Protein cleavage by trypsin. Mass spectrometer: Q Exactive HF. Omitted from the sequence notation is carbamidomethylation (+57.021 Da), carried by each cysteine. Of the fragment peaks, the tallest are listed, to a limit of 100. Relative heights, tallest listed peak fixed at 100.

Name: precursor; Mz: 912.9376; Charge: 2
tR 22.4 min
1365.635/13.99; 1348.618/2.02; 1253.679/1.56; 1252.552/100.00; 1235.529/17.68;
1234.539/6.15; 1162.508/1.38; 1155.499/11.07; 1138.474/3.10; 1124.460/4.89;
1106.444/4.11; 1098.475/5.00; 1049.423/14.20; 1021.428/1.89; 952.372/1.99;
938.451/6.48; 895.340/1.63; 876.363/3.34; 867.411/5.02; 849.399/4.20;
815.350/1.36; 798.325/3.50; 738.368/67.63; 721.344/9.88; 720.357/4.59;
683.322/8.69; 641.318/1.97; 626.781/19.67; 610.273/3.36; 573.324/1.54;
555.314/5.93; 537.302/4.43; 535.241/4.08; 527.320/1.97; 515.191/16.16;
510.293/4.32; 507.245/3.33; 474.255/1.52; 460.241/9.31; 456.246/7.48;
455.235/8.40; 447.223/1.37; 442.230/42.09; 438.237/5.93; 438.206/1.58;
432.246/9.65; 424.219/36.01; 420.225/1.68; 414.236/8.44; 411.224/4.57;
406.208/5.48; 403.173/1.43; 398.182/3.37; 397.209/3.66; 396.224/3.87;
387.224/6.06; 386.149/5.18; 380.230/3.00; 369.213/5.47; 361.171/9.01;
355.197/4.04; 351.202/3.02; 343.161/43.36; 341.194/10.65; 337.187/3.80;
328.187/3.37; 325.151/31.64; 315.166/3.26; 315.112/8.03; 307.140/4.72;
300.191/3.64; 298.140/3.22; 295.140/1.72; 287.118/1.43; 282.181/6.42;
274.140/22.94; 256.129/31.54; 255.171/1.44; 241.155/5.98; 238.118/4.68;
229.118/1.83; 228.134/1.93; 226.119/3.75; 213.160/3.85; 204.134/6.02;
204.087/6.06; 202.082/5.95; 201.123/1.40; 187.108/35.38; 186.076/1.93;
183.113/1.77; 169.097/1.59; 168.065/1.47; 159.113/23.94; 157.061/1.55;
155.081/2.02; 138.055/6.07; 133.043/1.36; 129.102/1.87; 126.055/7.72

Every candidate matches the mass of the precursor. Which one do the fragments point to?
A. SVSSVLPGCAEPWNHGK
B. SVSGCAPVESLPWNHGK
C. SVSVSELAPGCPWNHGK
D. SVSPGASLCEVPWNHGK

A

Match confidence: 99%
Matched peaks: 129.102 (y1-H2O+), 133.043 (imm C(cam)), 155.081 (internal PG), 159.113 (a2+), 169.097 (b2-H2O+), 187.108 (b2+), 204.134 (y2+), 213.160 (internal VL), 256.129 (b3-H2O+), 274.140 (b3+), 282.181 (internal SVL-H2O), 298.140 (internal AEP), 300.191 (internal SVL), 315.112 (internal PGC), 341.194 (y3+), 343.161 (b4-H2O+), 361.171 (b4+), 386.149 (internal PGCA), 387.224 (internal SSVL), 398.182 (internal PWN), 432.246 (a5+), 438.206 (y4-NH3+), 442.230 (b5-H2O+), 455.235 (y4+), 460.241 (b5+), 515.191 (internal PGCAE), 535.241 (internal PWNH), 555.314 (b6-H2O+), 573.324 (b6+), 626.781 (y11++), 641.318 (y5+), 683.322 (y12++), 721.344 (y6-NH3+), 738.368 (y6+), 849.399 (y7-H2O+), 867.411 (y7+), 938.451 (y8+), 1098.475 (y9+), 1138.474 (y10-NH3+), 1155.499 (y10+), 1234.539 (y11-H2O+), 1235.529 (y11-NH3+), 1252.552 (y11+), 1348.618 (y12-NH3+), 1365.635 (y12+)